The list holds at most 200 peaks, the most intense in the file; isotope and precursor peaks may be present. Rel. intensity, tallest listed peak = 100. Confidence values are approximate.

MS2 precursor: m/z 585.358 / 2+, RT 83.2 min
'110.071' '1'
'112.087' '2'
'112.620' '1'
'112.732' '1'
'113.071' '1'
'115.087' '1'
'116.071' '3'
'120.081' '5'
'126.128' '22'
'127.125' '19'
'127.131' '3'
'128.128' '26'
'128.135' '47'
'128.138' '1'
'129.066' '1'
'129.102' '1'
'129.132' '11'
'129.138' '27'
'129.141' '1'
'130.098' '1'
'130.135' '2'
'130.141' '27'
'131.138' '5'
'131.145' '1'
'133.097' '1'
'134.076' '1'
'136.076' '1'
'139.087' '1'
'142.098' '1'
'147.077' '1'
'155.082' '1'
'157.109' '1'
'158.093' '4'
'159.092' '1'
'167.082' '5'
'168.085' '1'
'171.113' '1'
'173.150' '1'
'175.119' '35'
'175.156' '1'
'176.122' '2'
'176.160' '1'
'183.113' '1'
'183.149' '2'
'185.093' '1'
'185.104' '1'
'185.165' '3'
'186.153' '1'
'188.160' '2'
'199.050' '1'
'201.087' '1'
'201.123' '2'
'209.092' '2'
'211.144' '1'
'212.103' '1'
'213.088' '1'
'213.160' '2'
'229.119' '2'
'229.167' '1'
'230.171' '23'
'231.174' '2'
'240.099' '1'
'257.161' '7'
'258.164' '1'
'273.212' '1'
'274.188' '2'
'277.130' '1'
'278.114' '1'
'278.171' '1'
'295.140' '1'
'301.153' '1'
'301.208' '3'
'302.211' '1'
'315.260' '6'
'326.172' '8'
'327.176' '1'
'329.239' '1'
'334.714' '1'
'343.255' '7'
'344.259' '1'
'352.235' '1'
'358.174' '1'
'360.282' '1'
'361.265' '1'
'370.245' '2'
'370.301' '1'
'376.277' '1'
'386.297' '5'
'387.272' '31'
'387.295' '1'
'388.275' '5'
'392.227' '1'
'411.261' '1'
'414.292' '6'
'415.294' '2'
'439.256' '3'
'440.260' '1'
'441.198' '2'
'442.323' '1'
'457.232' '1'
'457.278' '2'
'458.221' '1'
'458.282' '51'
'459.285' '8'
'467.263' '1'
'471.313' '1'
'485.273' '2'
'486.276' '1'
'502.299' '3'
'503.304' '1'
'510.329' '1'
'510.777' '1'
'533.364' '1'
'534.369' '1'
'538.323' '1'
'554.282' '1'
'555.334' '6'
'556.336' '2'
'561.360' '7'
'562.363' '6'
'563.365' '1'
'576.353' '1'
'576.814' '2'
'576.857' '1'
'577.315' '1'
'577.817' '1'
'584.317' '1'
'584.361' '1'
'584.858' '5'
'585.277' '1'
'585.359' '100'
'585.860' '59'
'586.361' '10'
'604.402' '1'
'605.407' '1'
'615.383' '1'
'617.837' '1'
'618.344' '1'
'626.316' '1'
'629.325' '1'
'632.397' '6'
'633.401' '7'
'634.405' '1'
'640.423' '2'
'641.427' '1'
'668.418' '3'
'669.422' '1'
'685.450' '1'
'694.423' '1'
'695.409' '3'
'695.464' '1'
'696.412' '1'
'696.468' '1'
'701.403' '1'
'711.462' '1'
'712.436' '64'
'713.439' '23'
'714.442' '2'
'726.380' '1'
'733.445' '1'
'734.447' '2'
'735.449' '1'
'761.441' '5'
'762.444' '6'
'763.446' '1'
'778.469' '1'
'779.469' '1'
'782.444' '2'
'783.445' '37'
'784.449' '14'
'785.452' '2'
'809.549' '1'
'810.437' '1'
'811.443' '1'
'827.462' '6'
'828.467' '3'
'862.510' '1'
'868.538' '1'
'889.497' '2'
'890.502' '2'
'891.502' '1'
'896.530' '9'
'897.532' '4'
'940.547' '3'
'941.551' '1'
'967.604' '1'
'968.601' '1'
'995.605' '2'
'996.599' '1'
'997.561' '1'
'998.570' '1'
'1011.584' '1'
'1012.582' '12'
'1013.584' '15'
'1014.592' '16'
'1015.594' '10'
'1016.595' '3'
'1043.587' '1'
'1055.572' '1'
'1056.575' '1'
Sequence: (+229.16)-LDPLDLVR (0.99)
Modified residues: a TMT 6/10/11-plex tag on the N-terminus
Formula: C50[13C]4H93N12[15N]O15
Matched intensity: 78%
Cleavages seen: 7 of 7
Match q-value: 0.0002
Protein match: Biotin synthase (bioB, Q31R68)
Taxon: Synechococcus elongatus
Order not shown by the fragments: none
Explained peaks:
- y1, 175.119
- y2, 274.188
- y3, 387.272
- y4, 502.299
- y5, 615.383
- y6, 712.436
- y7, 827.462
- b1, 343.255
- b2, 458.282
- b3, 555.334
- b4, 668.418
- b5, 783.445
- b6, 896.530
- b7, 995.605
- y1-H2O, 157.109
- y1-NH3, 158.093
- y2-NH3, 257.161
- y3-NH3, 370.245
- y4-NH3, 485.273
- y6-H2O, 694.423
- y6-NH3, 695.409
- y7-NH3, 810.437
- a1, 315.260
- a4, 640.423
- a6, 868.538
- a7, 967.604
- p-H2O^2, 576.353
- p^2, 585.359
- int(PL-CO), 183.149
- int(DP-CO), 185.093
- int(LV-CO), 185.165
- int(LD-CO), 201.123
- int(PL), 211.144
- int(DP), 213.088
- int(LV), 213.160
- int(LD), 229.119
- int(DPL), 326.172
- int(PLDL), 439.256
- int(DPLD), 441.198
- int(PLDLV), 538.323
- Imm-R-NH3, 112.087
- intact tag, 230.171
- reporter, 126.128
- reporter, 127.125
- reporter, 127.131
- reporter, 128.128
- reporter, 128.135
- reporter, 128.138
- reporter, 129.132
- reporter, 129.138
- reporter, 129.141
- reporter, 130.135
- reporter, 130.141
- reporter, 131.138
- reporter, 131.145
- y1+i, 176.122
- intact tag+i, 231.174
- y2-NH3+i, 258.164
- int(DPL)+i, 327.176
- b1+i, 344.259
- y3+i, 388.275
- int(PLDL)+i, 440.260
- b2+i, 459.285
- y4-NH3+i, 486.276
- y4+i, 503.304
- b3+i, 556.336
- p-H2O^2+i, 576.857
- p^2+i, 585.860
- p^2+2i, 586.361
- a4+i, 641.427
- b4+i, 669.422
- y6-NH3+i, 696.412
- y6+i, 713.439
- y6+2i, 714.442
- b5+i, 784.449
- b5+2i, 785.452
- y7-NH3+i, 811.443
- y7+i, 828.467
- b6+i, 897.532
- a7+i, 968.601
- b7+i, 996.599

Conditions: This sample is of Synechococcus elongatus PCC 7942 = FACHB-805 origin. Pellet and supernatant proteins chloroform-methanol extracted, trypsin digested, TMT labelled and fractionated; nano C18 Reprosil column, 180 min ACN gradient, Orbitrap Fusion Lumos DDA top20 HCD. Sample details: strain: PCC 7942; time: dawn; extract: soluble supernatant fraction. Digestion protease: trypsin. How were the spectra acquired? On Orbitrap Fusion Lumos, using HCD.